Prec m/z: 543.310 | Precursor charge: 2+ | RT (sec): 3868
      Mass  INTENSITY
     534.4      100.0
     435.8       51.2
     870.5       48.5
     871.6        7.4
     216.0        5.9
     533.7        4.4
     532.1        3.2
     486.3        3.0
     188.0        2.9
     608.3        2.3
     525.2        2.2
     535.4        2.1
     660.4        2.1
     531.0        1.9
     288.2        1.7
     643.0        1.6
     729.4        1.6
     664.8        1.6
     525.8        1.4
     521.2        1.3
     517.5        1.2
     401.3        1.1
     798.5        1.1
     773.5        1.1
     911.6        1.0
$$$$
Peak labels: a2 188.0 | b2 216.0 | y2 288.2 | y3 401.3 | y7^2 435.8 | y8^2 486.3 | p-H2O^2 534.4 | y5 660.4 | b7 798.5 | y7 870.5 | y7 13C 871.6
Interpretation: NTPLQMLLR [0.99]
Modifications: none
Elemental formula: C47H84N14O13S
Monoisotopic mass: 1084.6063 Da
Bond coverage: 5 of 8
Protein: Oxaloacetate decarboxylase, alpha subunit (SAMN02745229_02299, A0A1M5ZJA4)
Measured neutral mass: 1084.605 Da

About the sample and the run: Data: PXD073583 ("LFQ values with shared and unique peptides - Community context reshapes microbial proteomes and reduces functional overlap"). Sample details: medium: YCFA medium. Enzyme: trypsin. How were the ions fragmented? By CID. Low-resolution MS/MS; allow 0.5 m/z on fragment masses.